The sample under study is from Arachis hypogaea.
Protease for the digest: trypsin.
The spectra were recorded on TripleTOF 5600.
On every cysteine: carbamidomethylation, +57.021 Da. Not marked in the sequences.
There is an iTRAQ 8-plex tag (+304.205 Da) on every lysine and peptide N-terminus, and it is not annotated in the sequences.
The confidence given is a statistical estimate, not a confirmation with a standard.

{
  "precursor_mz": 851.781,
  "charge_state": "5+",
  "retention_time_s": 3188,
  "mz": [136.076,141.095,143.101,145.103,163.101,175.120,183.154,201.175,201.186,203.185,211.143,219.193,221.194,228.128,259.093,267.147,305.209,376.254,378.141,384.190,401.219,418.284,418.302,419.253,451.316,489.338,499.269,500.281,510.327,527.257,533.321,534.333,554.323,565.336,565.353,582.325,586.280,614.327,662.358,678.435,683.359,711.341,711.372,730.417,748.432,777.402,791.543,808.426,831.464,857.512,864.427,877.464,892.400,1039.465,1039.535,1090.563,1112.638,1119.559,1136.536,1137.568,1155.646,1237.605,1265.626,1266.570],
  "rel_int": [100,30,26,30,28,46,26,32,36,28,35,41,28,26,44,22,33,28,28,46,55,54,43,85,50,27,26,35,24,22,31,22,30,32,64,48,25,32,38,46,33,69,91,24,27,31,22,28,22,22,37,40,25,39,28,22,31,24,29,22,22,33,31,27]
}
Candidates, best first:
1) NYEPPANFYYEVNDDSPIVQDDVNLFDYNVPER [90%]
Molecular formula: C185[13C]7H272N45[15N]O64; Monoisotopic mass: 4253.9649 Da; Share of listed intensity explained: 35%
Fragment assignments: 136.076 [imm Y], 175.120 [y1], 384.190 [y3-NH3], 401.219 [y3], 419.253 [b1], 500.281 [y4], 554.323 [a2], 582.325 [b2], 614.327 [y5], 683.359 [y11++], 711.372 [b3], 777.402 [y6], 808.426 [b4], 892.400 [y7], 1039.465 [y8], 1090.563 [b7], 1237.605 [b8], 1266.570 [y10]